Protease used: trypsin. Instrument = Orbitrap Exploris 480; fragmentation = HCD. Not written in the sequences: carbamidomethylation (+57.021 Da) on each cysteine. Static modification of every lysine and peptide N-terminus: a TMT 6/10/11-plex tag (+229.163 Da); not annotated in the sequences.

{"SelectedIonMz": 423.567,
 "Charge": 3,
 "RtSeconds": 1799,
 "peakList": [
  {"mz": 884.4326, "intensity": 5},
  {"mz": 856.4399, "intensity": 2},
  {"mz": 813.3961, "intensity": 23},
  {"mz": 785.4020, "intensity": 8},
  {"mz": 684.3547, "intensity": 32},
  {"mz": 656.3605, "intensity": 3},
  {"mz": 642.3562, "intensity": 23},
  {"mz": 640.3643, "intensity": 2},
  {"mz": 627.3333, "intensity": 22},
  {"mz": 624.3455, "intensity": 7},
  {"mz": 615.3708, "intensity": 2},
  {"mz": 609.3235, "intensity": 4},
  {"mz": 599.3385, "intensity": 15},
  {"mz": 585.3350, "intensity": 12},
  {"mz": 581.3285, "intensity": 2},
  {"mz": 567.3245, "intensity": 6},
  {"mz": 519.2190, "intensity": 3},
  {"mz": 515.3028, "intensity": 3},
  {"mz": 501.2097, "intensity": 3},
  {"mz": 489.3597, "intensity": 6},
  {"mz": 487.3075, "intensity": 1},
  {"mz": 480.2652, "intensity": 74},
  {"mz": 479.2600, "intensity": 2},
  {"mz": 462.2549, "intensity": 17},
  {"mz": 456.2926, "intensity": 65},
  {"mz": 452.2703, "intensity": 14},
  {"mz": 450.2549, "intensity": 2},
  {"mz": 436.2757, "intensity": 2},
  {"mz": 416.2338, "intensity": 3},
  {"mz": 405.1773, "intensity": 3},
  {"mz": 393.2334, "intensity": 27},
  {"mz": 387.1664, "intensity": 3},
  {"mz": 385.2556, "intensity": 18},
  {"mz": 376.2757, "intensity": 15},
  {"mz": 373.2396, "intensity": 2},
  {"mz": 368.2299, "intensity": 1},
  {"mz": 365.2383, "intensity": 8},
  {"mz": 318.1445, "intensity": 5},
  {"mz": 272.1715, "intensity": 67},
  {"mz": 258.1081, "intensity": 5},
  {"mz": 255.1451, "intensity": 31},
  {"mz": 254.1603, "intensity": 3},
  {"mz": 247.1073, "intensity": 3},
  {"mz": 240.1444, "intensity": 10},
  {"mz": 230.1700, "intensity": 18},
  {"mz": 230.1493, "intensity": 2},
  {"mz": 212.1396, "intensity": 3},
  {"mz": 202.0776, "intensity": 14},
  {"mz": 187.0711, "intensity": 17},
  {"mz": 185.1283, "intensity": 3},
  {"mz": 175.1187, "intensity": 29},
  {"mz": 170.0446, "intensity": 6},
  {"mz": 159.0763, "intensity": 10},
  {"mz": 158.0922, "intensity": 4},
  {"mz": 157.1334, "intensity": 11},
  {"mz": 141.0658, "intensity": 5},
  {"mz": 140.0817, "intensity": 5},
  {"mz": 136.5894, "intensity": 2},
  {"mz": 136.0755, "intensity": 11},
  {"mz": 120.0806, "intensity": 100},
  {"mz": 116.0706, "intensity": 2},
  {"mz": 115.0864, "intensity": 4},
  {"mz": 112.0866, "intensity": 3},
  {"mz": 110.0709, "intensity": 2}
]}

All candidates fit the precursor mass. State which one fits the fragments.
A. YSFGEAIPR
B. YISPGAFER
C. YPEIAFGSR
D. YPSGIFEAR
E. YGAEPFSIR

Which one? A, YSFGEAIPR. Matched b and y ions per candidate: 13 for A, 2 for B, 2 for C, 2 for D and 3 for E.

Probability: 99%
Interpreted peaks:
immonium R-NH3: 112.0866
immonium F: 120.0806
immonium Y: 136.0755
y2 2+: 136.5894
internal-AI-CO: 157.1334
y1-NH3: 158.0922
internal-GE-CO: 159.0763
y1: 175.1187
internal-AI: 185.1283
internal-GE: 187.0711
intact tag: 230.1700
y2-H2O: 254.1603
y2-NH3: 255.1451
internal-GEA: 258.1081
y2: 272.1715
a1: 365.2383
y3-NH3: 368.2299
y3: 385.2556
b1: 393.2334
internal-FGEA: 405.1773
a2: 452.2703
y4: 456.2926
b2-H2O: 462.2549
b2: 480.2652
y5-H2O: 567.3245
y5: 585.3350
a3: 599.3385
b3-H2O: 609.3235
y6-H2O: 624.3455
b3: 627.3333
y6: 642.3562
a4: 656.3605
b4: 684.3547
a5: 785.4020
b5: 813.3961
a6: 856.4399
b6: 884.4326